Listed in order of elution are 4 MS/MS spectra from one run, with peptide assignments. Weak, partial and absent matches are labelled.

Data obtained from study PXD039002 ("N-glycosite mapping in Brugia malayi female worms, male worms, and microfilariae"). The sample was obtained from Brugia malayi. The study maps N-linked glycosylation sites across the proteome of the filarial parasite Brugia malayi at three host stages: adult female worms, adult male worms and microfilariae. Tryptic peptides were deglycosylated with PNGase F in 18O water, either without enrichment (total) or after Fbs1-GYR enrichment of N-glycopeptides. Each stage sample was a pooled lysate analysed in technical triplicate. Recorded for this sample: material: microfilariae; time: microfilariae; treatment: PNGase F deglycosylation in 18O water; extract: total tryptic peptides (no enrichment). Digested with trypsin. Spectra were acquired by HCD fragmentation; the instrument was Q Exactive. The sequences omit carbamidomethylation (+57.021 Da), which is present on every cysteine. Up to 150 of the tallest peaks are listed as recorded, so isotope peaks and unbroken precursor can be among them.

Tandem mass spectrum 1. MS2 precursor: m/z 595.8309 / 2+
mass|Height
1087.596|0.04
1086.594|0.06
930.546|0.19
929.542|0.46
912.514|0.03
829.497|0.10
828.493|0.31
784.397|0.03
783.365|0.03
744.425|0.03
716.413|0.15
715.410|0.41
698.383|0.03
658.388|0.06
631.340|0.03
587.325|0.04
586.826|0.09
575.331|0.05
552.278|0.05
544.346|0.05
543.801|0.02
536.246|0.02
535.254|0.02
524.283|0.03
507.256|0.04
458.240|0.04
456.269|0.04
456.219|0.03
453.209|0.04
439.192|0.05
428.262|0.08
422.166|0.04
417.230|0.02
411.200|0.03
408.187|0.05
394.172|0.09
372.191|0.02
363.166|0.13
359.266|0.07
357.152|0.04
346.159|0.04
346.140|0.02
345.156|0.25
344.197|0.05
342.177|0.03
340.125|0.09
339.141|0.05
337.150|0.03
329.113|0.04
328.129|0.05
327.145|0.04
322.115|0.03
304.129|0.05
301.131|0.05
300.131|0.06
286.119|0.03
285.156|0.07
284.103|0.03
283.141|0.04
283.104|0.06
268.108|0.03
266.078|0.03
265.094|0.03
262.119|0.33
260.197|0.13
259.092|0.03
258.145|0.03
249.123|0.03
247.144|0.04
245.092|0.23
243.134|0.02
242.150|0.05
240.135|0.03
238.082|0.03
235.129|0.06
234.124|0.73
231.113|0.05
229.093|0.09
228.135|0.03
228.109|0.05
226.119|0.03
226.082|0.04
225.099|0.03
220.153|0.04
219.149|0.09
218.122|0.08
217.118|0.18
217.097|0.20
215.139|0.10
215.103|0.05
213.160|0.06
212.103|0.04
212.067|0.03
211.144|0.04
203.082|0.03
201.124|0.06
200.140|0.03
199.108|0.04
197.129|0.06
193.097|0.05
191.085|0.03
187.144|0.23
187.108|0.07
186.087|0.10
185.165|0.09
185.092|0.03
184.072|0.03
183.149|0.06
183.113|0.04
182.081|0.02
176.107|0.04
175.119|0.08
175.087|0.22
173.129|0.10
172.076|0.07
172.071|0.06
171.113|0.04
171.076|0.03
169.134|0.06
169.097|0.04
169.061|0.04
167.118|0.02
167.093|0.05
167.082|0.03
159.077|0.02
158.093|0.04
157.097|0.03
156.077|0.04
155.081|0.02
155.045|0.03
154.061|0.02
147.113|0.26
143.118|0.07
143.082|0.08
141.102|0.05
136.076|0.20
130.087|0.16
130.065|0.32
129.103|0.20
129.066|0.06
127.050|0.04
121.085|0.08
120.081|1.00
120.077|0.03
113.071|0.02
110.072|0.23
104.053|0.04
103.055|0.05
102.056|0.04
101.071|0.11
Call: no peptide assigned

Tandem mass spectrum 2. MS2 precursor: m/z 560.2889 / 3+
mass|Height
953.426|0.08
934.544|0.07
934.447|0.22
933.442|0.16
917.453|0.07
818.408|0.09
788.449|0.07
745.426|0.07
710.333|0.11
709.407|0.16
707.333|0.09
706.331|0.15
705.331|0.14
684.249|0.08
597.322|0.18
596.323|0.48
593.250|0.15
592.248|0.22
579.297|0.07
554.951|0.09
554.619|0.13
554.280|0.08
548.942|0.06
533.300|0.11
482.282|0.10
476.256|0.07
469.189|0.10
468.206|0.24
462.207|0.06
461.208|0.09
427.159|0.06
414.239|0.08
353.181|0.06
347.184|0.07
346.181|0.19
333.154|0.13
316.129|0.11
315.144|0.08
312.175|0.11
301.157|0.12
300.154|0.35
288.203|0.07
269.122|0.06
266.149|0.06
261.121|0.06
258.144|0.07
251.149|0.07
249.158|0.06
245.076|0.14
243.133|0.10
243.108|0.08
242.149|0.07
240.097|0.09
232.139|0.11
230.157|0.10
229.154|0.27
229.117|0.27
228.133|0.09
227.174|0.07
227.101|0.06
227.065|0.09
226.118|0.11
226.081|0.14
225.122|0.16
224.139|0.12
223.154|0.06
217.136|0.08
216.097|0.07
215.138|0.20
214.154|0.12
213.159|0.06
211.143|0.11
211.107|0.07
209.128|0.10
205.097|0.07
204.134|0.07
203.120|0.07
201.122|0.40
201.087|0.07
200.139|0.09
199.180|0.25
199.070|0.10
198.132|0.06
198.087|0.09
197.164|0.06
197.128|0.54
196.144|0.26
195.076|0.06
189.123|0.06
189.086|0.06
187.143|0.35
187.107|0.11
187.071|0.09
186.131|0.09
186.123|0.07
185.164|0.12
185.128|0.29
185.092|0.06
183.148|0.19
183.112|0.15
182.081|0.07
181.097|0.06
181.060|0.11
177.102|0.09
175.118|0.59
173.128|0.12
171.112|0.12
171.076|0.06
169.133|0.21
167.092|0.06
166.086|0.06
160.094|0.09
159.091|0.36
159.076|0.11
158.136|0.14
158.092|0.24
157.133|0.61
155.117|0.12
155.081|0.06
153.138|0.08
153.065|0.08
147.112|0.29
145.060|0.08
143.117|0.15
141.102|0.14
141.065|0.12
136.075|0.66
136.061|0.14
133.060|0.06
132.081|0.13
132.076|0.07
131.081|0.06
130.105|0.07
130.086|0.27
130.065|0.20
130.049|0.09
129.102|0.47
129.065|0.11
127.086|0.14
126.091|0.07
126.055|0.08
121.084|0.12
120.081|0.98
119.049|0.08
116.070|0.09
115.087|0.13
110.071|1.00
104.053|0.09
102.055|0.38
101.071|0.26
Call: QLEDLENQINGLHR (90%)
Bond coverage: 7 of 13
Annotation: a1 = 101.071; imm. E = 102.055; imm. H = 110.071; y1-17 = 158.092; y1 = 175.118; a2 = 214.154; b2-18 = 224.139; b2-17 = 225.122; b2 = 242.149; y2 = 312.175; b3-18 = 353.181; b4-18 = 468.206; b4-17 = 469.189; y8^2+ = 476.256; y4 = 482.282; p-18^3+ = 554.280; p-18^3+ isotope = 554.619; p-18^3+ 2nd isotope = 554.951; y5-17 = 579.297; y5 = 596.323; y5 isotope = 597.322; y6 = 709.407; b6-18 = 710.333

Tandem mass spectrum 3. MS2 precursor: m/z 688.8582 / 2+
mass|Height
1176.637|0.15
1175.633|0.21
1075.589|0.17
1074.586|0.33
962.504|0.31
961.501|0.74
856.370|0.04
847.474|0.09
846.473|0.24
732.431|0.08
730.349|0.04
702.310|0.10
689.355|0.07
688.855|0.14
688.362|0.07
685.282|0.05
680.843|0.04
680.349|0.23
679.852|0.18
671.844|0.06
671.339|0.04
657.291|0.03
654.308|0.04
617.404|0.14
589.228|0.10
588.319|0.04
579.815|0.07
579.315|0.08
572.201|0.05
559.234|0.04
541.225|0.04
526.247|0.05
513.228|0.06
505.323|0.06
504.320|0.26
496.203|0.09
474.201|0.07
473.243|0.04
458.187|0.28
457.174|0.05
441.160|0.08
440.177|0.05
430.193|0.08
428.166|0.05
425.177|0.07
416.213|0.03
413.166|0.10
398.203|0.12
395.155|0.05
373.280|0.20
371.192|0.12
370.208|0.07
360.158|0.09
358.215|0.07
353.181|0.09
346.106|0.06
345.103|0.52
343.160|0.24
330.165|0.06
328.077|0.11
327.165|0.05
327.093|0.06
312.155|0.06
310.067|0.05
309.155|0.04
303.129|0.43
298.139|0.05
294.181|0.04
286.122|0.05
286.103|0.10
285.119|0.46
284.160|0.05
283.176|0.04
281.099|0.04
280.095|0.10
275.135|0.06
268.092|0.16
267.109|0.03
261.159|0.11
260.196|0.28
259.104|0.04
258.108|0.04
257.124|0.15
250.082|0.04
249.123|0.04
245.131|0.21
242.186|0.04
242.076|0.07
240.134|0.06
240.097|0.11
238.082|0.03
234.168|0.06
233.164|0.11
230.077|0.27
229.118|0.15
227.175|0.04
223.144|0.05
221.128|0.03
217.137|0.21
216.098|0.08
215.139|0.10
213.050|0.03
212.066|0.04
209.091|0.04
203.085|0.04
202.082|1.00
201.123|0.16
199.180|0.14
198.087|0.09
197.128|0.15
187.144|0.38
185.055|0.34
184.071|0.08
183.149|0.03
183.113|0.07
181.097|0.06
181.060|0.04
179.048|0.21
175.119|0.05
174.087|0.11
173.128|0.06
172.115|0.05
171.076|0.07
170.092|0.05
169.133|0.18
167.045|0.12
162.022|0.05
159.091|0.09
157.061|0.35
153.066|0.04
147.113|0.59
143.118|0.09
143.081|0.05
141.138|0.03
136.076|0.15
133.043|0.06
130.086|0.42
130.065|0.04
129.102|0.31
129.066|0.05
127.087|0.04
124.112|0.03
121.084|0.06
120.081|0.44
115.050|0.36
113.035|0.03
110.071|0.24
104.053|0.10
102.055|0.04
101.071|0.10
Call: no reliable match

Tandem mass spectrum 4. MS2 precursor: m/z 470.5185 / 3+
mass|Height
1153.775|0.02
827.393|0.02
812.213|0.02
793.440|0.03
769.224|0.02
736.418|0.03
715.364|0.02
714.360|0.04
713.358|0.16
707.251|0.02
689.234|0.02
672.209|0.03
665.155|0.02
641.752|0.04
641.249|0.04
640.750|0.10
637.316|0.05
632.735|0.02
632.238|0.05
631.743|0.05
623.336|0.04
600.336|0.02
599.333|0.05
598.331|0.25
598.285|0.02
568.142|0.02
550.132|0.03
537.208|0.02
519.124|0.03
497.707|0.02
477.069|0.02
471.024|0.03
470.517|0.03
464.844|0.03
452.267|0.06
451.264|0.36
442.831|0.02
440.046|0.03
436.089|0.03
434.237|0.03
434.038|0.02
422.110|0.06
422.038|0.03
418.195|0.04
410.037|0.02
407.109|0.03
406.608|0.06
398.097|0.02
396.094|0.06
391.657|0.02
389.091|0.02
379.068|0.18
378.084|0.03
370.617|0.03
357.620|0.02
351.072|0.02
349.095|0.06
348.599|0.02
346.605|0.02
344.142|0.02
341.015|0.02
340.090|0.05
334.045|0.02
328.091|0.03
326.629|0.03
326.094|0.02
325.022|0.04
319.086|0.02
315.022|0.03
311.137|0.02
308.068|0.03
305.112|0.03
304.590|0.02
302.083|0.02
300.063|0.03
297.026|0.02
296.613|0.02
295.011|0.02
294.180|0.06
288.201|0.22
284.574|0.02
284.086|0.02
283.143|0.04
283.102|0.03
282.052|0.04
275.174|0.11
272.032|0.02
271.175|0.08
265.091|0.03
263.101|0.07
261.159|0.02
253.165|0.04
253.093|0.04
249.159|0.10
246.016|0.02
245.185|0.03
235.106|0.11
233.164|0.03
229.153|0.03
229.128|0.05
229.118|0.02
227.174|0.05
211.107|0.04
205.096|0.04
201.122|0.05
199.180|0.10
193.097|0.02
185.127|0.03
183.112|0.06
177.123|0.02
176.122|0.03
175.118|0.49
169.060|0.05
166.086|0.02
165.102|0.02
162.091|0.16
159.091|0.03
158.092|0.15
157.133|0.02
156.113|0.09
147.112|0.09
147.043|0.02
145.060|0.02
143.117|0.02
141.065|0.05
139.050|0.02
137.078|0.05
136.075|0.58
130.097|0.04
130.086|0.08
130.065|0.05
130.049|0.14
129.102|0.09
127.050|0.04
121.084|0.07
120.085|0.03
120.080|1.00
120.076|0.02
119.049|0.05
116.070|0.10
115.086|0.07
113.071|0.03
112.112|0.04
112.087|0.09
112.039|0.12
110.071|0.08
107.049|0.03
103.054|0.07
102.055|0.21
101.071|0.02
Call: no reliable match